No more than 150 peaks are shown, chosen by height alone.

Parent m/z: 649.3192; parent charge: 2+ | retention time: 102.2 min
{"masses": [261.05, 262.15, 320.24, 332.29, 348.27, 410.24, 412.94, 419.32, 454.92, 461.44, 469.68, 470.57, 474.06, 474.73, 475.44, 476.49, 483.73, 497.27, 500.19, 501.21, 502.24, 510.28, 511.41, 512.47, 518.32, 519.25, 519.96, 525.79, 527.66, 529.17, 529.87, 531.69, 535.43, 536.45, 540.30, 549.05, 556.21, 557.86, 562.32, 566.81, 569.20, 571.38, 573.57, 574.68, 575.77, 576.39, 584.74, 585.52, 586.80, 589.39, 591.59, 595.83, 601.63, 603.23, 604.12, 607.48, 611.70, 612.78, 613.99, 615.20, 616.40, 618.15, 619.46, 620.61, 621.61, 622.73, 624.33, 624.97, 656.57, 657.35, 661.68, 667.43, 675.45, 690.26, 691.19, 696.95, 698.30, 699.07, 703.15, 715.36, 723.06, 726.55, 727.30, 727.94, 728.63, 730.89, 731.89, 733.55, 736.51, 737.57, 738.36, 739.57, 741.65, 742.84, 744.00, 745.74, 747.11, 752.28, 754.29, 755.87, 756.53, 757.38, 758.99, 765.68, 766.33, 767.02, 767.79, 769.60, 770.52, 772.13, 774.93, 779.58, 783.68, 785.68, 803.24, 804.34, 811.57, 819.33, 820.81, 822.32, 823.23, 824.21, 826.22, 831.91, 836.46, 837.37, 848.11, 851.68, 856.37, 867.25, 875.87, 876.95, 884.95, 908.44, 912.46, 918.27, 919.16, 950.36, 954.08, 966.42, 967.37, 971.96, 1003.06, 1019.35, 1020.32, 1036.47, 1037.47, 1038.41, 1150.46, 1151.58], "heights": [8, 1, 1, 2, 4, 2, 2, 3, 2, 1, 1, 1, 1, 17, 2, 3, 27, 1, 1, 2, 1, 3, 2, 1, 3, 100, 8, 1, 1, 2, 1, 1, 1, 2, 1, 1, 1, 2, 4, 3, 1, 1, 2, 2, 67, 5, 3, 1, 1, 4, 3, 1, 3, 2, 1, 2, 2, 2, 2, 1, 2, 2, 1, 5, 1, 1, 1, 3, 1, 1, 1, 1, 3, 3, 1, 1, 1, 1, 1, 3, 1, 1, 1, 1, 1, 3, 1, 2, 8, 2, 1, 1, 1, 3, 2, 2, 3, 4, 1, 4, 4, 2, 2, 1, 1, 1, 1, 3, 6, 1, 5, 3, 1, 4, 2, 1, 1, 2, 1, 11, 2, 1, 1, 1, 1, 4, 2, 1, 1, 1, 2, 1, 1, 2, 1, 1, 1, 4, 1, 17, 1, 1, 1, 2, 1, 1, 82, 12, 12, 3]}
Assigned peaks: 261.05 y2 +LE, 562.32 y5 +TEA, 822.32 y7 +PY, 950.36 y8 +K, 348.27 b3 +[+42.0106]-SAF, 736.51 b6 +KPY, 837.37 b7 +T, 966.42 b8 +E, 483.73 b8++, 1037.47 b9 +A, 519.25 b9++, 1150.46 b10 +L, 819.33 b7-H2O, 474.73 b8-H2O++, 575.77 b10++ or y10-H2O++, 737.57 b6 13C, 823.23 y7 13C, 967.37 b8 13C, 1038.41 b9 13C
ID: [+42.0106]-SAFKPYTEALE
Confidence in the match: 99%
Calculated monoisotopic mass: 1296.6238 Da
Mass error: +0.0 ppm
Share of listed intensity explained: 61%
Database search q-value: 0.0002
From protein: Inosine-5'-monophosphate dehydrogenase (gua1, O14344)
Residues: 2-12
Species: Schizosaccharomyces pombe

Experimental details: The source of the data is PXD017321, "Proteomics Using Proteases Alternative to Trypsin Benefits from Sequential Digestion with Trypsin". Organism(s): Schizosaccharomyces pombe OY26. Sample details: strain: oy26; material: whole cell lysate; extract: in-gel digest with GluC. The peptides come from proteins digested with Glu-C. The fragmentation method was CID, and the measurements were made on LTQ Orbitrap Elite. Fragments were measured at unit resolution, so match them within 0.5 m/z.